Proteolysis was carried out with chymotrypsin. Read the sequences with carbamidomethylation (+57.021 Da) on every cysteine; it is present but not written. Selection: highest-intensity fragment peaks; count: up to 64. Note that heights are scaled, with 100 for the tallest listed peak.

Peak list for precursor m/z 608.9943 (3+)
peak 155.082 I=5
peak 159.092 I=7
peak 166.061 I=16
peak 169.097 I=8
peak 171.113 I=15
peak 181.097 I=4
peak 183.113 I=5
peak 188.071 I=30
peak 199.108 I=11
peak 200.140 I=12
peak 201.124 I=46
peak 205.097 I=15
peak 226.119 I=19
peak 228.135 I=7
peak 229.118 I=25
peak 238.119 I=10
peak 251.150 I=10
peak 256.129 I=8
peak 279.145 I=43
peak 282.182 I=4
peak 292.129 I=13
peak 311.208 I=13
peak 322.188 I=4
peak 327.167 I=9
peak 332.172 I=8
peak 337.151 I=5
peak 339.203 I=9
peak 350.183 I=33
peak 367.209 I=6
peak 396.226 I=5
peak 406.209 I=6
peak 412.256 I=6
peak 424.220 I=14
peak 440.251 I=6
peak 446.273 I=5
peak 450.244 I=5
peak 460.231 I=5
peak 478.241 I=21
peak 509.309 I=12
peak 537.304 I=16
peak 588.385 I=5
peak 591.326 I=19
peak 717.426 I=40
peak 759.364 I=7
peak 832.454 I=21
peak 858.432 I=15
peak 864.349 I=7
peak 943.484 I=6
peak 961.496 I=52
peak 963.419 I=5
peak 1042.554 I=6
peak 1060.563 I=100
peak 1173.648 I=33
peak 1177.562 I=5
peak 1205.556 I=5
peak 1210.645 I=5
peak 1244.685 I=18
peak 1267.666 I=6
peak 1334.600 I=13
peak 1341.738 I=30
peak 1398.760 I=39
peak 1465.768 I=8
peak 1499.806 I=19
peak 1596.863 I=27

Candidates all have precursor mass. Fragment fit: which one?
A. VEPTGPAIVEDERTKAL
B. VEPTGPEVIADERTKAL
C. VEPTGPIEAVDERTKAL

Option: A; peptide: VEPTGPAIVEDERTKAL.

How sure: 0.99
Fragment matches:
internal GP: 155.082
internal PA: 169.097
internal PT-CO: 171.113
internal PT-H2O: 181.097
internal PT: 199.108
internal KA: 200.140
a2: 201.124
internal GPA: 226.119
b2: 229.118
internal PTG-H2O: 238.119
internal PTG: 256.129
internal PAI: 282.182
internal TGPA: 327.167
internal GPAI: 339.203
internal PTGPA: 424.220
internal PTGPAI: 537.304
y5: 588.385
y6: 717.426
y7: 832.454
y8-H2O: 943.484
y8: 961.496
y9-H2O: 1042.554
y9: 1060.563
y10: 1173.648
y11: 1244.685
y12: 1341.738
y13: 1398.760
y14: 1499.806
y15: 1596.863